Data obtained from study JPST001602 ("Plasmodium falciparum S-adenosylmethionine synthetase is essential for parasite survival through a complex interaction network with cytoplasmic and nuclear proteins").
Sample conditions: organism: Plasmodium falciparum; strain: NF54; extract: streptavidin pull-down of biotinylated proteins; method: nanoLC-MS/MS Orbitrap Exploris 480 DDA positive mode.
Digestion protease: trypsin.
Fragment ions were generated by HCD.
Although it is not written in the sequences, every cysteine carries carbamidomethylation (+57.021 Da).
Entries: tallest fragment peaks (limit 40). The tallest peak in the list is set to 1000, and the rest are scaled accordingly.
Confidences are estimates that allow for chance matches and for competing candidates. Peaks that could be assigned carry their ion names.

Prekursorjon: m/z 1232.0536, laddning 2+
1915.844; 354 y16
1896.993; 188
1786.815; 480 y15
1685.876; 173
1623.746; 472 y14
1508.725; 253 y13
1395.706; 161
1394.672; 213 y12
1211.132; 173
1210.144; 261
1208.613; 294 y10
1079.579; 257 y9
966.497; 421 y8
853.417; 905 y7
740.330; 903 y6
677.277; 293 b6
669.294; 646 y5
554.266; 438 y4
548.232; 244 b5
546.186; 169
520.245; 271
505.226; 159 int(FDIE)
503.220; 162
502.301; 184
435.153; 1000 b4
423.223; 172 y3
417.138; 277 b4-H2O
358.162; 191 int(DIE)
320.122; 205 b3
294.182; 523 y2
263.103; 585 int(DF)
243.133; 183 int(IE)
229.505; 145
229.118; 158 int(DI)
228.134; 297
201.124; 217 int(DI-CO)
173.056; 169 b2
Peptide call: GDFDIEYDNDAELLLADMEFK
Reliability: 0.99
Error: +3.7 ppm; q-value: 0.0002; Precursor neutral mass: 2462.093 Da